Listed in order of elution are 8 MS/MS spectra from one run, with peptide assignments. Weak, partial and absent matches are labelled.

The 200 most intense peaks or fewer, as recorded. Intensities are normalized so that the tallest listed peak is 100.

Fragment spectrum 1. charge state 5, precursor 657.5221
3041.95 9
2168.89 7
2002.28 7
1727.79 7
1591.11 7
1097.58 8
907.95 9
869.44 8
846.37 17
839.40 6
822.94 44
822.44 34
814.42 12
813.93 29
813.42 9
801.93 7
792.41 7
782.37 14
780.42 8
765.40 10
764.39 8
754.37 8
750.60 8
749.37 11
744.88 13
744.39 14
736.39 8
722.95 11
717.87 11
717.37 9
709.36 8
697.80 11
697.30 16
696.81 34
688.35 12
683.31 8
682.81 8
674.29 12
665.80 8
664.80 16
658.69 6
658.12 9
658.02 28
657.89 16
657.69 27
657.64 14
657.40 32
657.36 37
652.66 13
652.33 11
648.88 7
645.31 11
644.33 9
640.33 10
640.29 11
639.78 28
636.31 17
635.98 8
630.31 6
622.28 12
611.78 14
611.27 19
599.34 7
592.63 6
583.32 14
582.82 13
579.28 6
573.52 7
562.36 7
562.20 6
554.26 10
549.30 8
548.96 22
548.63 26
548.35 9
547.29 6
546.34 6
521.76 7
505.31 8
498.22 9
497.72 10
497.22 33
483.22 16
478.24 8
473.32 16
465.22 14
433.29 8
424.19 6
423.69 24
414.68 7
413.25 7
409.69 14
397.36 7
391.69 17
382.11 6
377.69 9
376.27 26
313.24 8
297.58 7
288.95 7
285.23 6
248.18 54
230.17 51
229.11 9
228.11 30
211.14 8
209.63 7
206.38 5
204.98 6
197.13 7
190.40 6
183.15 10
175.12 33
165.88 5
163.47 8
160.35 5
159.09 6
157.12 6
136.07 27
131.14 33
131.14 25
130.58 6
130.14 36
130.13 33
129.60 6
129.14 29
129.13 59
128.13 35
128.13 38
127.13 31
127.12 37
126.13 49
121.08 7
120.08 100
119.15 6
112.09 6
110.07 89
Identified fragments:
y1	175.12
y3²⁺	209.63
y4	547.29
y10²⁺	717.37
y12²⁺	822.44
y12³⁺	548.63
y16³⁺	688.35
y18³⁺	764.39
b3	622.28
b5	846.37
b5²⁺	423.69
b6²⁺	497.22
b8²⁺	611.27
b9²⁺	639.78
b10²⁺	696.81
y9-NH3²⁺	644.33
y11-NH3²⁺	765.40
y12-NH3²⁺	813.93
b4-CH4SO	645.31
b5-CH4SO	782.37
b5-H2O²⁺	414.68
int(LEGK(tmt))	657.40
H immonium	110.07
R-NH3 immonium	112.09
F immonium	120.08
tag ion	230.17
reporter ion	126.13
reporter ion	127.12
reporter ion	127.13
reporter ion	128.13
reporter ion	128.13
reporter ion	129.13
reporter ion	129.14
reporter ion	130.13
reporter ion	130.14
reporter ion	131.14
reporter ion	131.14
F immonium+i	121.08
b5²⁺+i	424.19
b6²⁺+i	497.72
b6²⁺+2i	498.22
y12³⁺+i	548.96
y12³⁺+2i	549.30
b8²⁺+i	611.78
b9²⁺+i	640.29
b10²⁺+i	697.30
b10²⁺+2i	697.80
y10²⁺+i	717.87
y12-NH3²⁺+i	814.42
y12²⁺+i	822.94
Top hit: (tmt)-M(ox)MNSHFLDGNFTPLEGK(tmt)EVDESRR
Conf.: 65%
Runners-up: (tmt)-MM(ox)NSHFLDGNFTPLEGK(tmt)EVDESRR (25%)
The site of the modification is ambiguous.
Observed mass: 3282.574 Da

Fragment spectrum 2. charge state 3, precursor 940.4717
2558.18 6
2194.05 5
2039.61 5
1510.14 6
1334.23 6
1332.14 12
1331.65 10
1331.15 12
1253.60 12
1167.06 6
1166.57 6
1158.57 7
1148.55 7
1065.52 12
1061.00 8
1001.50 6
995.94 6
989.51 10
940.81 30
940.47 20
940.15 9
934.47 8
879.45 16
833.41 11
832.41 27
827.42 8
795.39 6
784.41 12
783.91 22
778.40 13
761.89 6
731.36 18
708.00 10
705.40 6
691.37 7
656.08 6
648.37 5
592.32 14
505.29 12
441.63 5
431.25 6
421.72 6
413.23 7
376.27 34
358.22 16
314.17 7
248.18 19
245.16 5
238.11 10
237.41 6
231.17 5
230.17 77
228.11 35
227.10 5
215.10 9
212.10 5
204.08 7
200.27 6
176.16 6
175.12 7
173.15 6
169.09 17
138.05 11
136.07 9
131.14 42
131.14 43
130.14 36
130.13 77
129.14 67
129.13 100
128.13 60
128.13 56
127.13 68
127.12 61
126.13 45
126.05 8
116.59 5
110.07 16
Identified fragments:
y1	376.27
y4	691.37
y5	778.40
y6	879.45
y7	1065.52
y8	1166.57
y9	1253.60
b1	358.22
b2	505.29
b3	592.32
b4	705.40
b9²⁺	783.91
b10²⁺	827.42
y8-H2O	1148.55
precursor-H2O³⁺	934.47
precursor³⁺	940.47
tag ion	230.17
reporter ion	126.13
reporter ion	127.12
reporter ion	127.13
reporter ion	128.13
reporter ion	128.13
reporter ion	129.13
reporter ion	129.14
reporter ion	130.13
reporter ion	130.14
reporter ion	131.14
reporter ion	131.14
tag ion+i	231.17
b9²⁺+i	784.41
precursor³⁺+i	940.81
Top hit: (tmt)-QFSITC(cam)K(tmt)QDSTWTSAEDK(tmt)
Conf.: 99%
Calculated monoisotopic mass: 2818.4416 Da | Mass error: -17.1 ppm | Observed mass: 2818.393 Da

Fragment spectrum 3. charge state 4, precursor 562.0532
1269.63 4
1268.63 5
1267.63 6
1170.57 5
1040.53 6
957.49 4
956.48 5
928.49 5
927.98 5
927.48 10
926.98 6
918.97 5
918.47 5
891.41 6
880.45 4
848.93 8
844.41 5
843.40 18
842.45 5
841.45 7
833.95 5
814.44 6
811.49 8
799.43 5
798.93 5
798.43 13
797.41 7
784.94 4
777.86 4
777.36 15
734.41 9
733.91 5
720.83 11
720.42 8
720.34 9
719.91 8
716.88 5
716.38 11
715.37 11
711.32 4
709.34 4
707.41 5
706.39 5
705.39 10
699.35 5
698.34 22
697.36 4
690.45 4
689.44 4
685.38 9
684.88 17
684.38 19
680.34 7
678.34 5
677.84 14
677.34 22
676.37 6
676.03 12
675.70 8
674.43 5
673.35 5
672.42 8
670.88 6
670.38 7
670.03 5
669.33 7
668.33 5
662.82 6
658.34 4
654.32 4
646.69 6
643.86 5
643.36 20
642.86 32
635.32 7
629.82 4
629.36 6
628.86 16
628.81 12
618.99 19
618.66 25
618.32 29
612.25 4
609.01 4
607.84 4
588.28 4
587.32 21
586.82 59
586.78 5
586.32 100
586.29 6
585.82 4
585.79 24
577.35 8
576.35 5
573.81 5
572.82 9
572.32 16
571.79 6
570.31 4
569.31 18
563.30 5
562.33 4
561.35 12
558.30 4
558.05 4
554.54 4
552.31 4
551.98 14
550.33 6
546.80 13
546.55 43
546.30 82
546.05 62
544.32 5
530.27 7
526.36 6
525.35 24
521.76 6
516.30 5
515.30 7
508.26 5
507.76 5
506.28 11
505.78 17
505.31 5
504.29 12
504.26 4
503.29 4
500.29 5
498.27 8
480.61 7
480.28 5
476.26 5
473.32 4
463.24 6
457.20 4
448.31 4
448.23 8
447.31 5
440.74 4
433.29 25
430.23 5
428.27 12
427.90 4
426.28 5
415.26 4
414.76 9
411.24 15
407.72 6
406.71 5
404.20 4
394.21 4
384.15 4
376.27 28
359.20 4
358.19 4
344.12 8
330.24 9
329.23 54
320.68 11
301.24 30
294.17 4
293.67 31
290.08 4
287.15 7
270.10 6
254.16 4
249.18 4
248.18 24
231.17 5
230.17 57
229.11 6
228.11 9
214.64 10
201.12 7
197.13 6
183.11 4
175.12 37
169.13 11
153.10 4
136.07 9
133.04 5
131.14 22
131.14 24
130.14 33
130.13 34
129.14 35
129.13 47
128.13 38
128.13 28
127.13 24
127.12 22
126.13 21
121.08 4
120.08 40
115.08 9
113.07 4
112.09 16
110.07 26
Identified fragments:
y1	175.12
y3	428.27
y3²⁺	214.64
y4	515.30
y5²⁺	293.67
y6	715.37
y6²⁺	358.19
y7	814.44
y7²⁺	407.72
y12²⁺	709.34
b1	329.23
b2	426.28
b3	525.35
b4	672.42
b5²⁺	414.76
b8²⁺	586.32
b9²⁺	642.86
b10²⁺	716.38
y3-NH3	411.24
y4-NH3	498.27
y5-NH3	569.31
y6-H2O	697.36
y6-NH3	698.34
y7-NH3	797.41
y12-CH4SO²⁺	677.34
b5-NH3	811.49
a1	301.24
precursor-CH4SO⁴⁺	546.05
int(PMD)	344.12
int(PMDL)	457.20
int(PVFR)	500.29
R-NH3 immonium	112.09
F immonium	120.08
tag ion	230.17
reporter ion	126.13
reporter ion	127.12
reporter ion	127.13
reporter ion	128.13
reporter ion	128.13
reporter ion	129.13
reporter ion	129.14
reporter ion	130.13
reporter ion	130.14
reporter ion	131.14
reporter ion	131.14
F immonium+i	121.08
tag ion+i	231.17
y5²⁺+i	294.17
b1+i	330.24
b5²⁺+i	415.26
y4+i	516.30
b3+i	526.36
precursor-CH4SO⁴⁺+i	546.30
precursor-CH4SO⁴⁺+2i	546.55
precursor-CH4SO⁴⁺+3i	546.80
y5-NH3+i	570.31
b8²⁺+i	586.82
b8²⁺+2i	587.32
b9²⁺+i	643.36
b9²⁺+2i	643.86
y12-CH4SO²⁺+i	677.84
y12-CH4SO²⁺+2i	678.34
y6-NH3+i	699.35
b10²⁺+i	716.88
Top hit: (tmt)-VPVFRPMDLM(ox)VEASPRR
Conf.: 98%
Calculated monoisotopic mass: 2244.2074 Da | Mass error: -10.5 ppm | Observed mass: 2244.184 Da

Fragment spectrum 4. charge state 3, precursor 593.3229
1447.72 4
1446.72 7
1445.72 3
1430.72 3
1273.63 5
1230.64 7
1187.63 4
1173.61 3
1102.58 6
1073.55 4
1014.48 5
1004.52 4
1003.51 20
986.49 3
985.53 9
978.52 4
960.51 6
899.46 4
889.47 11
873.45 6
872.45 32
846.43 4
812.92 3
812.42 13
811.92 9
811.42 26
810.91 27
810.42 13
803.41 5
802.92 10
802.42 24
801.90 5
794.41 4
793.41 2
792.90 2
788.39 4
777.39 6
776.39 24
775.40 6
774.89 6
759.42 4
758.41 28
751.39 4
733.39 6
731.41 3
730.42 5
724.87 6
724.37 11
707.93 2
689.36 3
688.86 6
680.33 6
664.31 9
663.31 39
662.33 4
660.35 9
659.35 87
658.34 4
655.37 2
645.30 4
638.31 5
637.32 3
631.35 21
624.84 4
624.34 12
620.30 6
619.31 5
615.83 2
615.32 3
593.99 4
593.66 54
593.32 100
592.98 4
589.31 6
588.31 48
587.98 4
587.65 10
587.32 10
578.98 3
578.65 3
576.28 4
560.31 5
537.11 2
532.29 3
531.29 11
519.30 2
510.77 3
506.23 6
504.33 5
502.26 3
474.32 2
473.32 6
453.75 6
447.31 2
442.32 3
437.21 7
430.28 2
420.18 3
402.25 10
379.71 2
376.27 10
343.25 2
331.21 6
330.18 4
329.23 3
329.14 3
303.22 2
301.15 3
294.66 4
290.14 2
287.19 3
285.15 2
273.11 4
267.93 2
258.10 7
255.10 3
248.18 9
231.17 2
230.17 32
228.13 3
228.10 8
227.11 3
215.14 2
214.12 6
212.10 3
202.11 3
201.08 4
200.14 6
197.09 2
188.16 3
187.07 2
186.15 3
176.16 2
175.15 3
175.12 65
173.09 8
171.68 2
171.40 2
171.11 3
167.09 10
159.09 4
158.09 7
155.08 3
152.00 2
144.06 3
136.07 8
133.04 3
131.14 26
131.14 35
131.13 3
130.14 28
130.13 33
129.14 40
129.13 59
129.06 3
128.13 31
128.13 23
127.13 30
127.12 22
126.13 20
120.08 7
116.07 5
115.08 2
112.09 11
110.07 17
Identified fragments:
y1	175.12
y2	290.14
y3	437.21
y5	680.33
y7²⁺	453.75
y8²⁺	510.77
y9²⁺	560.31
y11²⁺	624.34
y12²⁺	688.86
y13²⁺	724.37
b1	331.21
b2	402.25
b3	531.29
b4	588.31
b5	659.35
b6	758.41
b7	872.45
b8	985.53
b13²⁺	802.42
y1-NH3	158.09
y2-NH3	273.11
y3-NH3	420.18
y4-NH3	576.28
y5-H2O	662.33
y5-NH3	663.31
y6-H2O	775.40
y6-NH3	776.39
y7-NH3	889.47
y8-NH3	1003.51
y8-NH3²⁺	502.26
y9-NH3	1102.58
y10-NH3	1173.61
y11-NH3	1230.64
y13-NH3	1430.72
a1	303.22
a5	631.35
a6	730.42
precursor-H2O³⁺	587.32
precursor³⁺	593.32
int(GA)	129.06
int(AV)	171.11
int(AE-CO)	173.09
int(EG)	187.07
int(NL-CO)	200.14
int(AE)	201.08
int(VN)	214.12
int(NL)	228.13
int(AEG)	258.10
int(AVN)	285.15
int(AEGA)	329.14
int(SRFD)	506.23
R-NH3 immonium	112.09
F immonium	120.08
tag ion	230.17
reporter ion	126.13
reporter ion	127.12
reporter ion	127.13
reporter ion	128.13
reporter ion	128.13
reporter ion	129.13
reporter ion	129.14
reporter ion	130.13
reporter ion	130.14
reporter ion	131.13
reporter ion	131.14
reporter ion	131.14
tag ion+i	231.17
b3+i	532.29
precursor-H2O³⁺+i	587.65
precursor-H2O³⁺+2i	587.98
b4+i	589.31
precursor³⁺+i	593.66
precursor³⁺+2i	593.99
y11²⁺+i	624.84
b5+i	660.35
y5-NH3+i	664.31
y12²⁺+i	689.36
y13²⁺+i	724.87
b6+i	759.42
y6-NH3+i	777.39
b13²⁺+i	802.92
b7+i	873.45
y8-NH3+i	1004.52
Top hit: (tmt)-TAEGAVNLISRFDR
Conf.: 99%
Calculated monoisotopic mass: 1776.9685 Da | Mass error: -12.2 ppm | Observed mass: 1776.947 Da

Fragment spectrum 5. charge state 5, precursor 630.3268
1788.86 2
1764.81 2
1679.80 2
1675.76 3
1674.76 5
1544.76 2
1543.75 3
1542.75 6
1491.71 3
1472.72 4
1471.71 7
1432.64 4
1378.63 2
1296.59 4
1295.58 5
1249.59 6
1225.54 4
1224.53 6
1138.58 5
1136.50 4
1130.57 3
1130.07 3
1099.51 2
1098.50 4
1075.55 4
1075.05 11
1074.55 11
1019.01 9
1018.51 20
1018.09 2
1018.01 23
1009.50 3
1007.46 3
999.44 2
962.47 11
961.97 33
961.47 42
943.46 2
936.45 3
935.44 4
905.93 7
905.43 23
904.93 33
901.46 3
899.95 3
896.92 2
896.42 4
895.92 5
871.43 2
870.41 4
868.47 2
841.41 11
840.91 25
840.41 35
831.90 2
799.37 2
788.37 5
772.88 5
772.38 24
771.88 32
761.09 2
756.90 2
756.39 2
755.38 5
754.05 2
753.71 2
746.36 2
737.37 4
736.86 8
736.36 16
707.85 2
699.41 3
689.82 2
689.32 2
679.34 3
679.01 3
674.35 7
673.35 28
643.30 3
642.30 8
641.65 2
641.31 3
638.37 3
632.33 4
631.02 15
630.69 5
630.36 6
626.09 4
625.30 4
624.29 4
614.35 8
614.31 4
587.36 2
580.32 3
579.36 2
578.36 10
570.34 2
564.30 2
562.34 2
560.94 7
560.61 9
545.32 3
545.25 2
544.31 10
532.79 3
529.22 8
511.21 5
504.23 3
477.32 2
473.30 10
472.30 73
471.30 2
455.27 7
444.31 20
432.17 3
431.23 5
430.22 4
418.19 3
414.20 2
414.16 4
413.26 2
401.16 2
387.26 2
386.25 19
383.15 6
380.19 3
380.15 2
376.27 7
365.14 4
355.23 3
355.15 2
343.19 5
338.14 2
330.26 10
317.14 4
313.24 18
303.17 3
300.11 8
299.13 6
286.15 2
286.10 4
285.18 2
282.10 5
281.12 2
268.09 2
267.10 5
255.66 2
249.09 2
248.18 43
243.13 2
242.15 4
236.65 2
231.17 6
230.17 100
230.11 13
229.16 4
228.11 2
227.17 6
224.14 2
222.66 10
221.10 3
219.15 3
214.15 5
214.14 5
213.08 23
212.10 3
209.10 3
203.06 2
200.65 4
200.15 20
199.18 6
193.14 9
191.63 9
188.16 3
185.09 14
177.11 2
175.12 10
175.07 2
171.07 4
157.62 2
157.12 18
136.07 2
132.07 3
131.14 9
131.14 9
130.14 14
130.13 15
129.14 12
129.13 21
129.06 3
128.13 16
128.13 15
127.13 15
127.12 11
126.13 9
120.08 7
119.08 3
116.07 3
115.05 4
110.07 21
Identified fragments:
y1	175.12
y2	303.17
y3	431.23
y4	544.31
y5	673.35
y6	788.37
y7	935.44
y8	1098.50
y2-NH3	286.15
y3-NH3	414.20
y10-H2O	1224.53
y11-H2O	1295.58
y12-H2O	1432.64
y14-H2O	1674.76
H immonium	110.07
F immonium	120.08
Y immonium	136.07
tag ion	230.17
reporter ion	126.13
reporter ion	127.12
reporter ion	127.13
reporter ion	128.13
reporter ion	128.13
reporter ion	129.13
reporter ion	129.14
reporter ion	130.13
reporter ion	130.14
reporter ion	131.14
reporter ion	131.14
tag ion+i	231.17
y4+i	545.32
y5+i	674.35
y7+i	936.45
y8+i	1099.51
y10-H2O+i	1225.54
y11-H2O+i	1296.59
y14-H2O+i	1675.76
Top hit: (tmt)-NK(tmt)PDSTQLILEHAGSYFDEIQQR
Conf.: 90%
Calculated monoisotopic mass: 3146.6402 Da | Mass error: -13.5 ppm | Observed mass: 3146.598 Da

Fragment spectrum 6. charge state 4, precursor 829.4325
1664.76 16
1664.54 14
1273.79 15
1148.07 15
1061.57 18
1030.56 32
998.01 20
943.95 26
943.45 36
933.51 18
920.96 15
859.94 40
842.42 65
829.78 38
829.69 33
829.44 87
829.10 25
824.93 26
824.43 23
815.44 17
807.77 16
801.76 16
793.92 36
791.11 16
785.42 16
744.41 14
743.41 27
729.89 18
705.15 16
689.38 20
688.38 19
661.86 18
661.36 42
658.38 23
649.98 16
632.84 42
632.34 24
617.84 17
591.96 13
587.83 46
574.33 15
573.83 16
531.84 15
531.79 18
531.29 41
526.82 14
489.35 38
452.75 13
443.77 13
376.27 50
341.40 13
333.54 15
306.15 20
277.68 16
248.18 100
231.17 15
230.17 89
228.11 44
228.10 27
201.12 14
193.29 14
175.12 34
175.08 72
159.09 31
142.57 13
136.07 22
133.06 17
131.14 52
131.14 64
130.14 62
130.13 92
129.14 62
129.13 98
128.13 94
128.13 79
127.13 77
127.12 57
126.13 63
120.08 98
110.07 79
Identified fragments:
y1	376.27
y6	933.51
y7	1030.56
y13²⁺	859.94
b5	1061.57
b5²⁺	531.29
b6²⁺	587.83
b7²⁺	661.36
y3-H2O	574.33
precursor-H2O⁴⁺	824.93
precursor⁴⁺	829.44
F immonium	120.08
Y immonium	136.07
tag ion	230.17
reporter ion	126.13
reporter ion	127.12
reporter ion	127.13
reporter ion	128.13
reporter ion	128.13
reporter ion	129.13
reporter ion	129.14
reporter ion	130.13
reporter ion	130.14
reporter ion	131.14
reporter ion	131.14
tag ion+i	231.17
b5²⁺+i	531.79
b7²⁺+i	661.86
precursor⁴⁺+i	829.69
Top hit: (tmt)-EK(tmt)ESEIFFQPSQGYRPPPFSEK(tmt)
Conf.: 90%
Calculated monoisotopic mass: 3313.7592 Da | Mass error: -17.6 ppm | Observed mass: 3313.701 Da

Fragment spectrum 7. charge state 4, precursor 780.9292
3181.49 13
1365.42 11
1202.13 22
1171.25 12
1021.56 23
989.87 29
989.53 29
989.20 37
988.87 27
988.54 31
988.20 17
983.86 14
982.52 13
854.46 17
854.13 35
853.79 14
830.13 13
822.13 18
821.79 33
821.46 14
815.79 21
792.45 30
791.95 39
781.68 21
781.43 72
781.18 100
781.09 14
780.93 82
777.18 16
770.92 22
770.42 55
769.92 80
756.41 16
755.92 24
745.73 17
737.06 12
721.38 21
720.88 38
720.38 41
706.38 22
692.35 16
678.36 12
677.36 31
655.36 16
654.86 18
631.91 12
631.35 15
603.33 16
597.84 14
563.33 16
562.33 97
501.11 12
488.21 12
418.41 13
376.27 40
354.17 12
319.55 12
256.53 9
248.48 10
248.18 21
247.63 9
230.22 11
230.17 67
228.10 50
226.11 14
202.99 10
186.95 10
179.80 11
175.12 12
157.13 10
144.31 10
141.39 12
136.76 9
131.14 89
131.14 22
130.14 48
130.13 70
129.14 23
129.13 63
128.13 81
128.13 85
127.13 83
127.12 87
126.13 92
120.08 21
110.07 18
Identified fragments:
y1	376.27
y3	562.33
y4	677.36
y12²⁺	791.95
b3	603.33
b6²⁺	597.84
b7²⁺	654.86
b8²⁺	720.38
b9²⁺	769.92
b18³⁺	853.79
precursor⁴⁺	780.93
int(PQQ)	354.17
F immonium	120.08
tag ion	230.17
reporter ion	126.13
reporter ion	127.12
reporter ion	127.13
reporter ion	128.13
reporter ion	128.13
reporter ion	129.13
reporter ion	129.14
reporter ion	130.13
reporter ion	130.14
reporter ion	131.14
reporter ion	131.14
y3+i	563.33
b7²⁺+i	655.36
y4+i	678.36
b8²⁺+i	720.88
b8²⁺+2i	721.38
b9²⁺+i	770.42
b9²⁺+2i	770.92
precursor⁴⁺+i	781.18
precursor⁴⁺+2i	781.43
precursor⁴⁺+3i	781.68
y12²⁺+i	792.45
Top hit: (tmt)-IMESFK(tmt)NMVPQQALVIRDGEK(tmt)
Conf.: 90%
Calculated monoisotopic mass: 3119.7444 Da | Mass error: -18.1 ppm | Observed mass: 3119.688 Da

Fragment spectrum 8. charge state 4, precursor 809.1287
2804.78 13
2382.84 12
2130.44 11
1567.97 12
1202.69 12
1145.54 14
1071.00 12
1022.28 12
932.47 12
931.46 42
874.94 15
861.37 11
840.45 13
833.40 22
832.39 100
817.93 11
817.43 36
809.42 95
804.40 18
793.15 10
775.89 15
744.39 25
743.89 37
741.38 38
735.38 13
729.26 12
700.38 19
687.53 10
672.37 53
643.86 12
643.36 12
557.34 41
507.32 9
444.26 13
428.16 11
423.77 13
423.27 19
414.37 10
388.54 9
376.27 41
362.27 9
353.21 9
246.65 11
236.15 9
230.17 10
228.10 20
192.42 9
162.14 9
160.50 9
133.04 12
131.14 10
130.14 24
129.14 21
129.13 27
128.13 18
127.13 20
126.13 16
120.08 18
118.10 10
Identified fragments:
y1	376.27
y5²⁺	423.27
y11²⁺	775.89
b2	444.26
b3	557.34
b4	672.37
b5	832.39
b6	931.46
b8	1145.54
y11-CH4SO²⁺	743.89
a5	804.40
F immonium	120.08
C(cam) immonium	133.04
tag ion	230.17
reporter ion	126.13
reporter ion	127.13
reporter ion	128.13
reporter ion	129.13
reporter ion	129.14
reporter ion	130.14
reporter ion	131.14
y5²⁺+i	423.77
y11-CH4SO²⁺+i	744.39
b5+i	833.40
b6+i	932.47
Top hit: (tmt)-DVLDC(cam)VVDEM(ox)DFSNM(ox)ELDEALRK(tmt)
Conf.: 90%
Calculated monoisotopic mass: 3232.5344 Da | Mass error: -15.0 ppm | Observed mass: 3232.486 Da

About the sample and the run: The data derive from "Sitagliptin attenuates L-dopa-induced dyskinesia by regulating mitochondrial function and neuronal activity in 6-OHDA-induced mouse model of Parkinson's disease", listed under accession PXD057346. The sample derives from Mus musculus. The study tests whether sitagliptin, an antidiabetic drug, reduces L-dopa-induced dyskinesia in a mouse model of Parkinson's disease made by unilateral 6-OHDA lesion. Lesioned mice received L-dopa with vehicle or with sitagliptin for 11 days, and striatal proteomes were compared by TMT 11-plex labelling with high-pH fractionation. Sample conditions: run type: fraction series; material: striatum; mixed conditions: vehicle + L-dopa and sitagliptin + L-dopa; fraction: fraction 05. Digest: trypsin. Instrument: Orbitrap Exploris 240; fragmentation: HCD.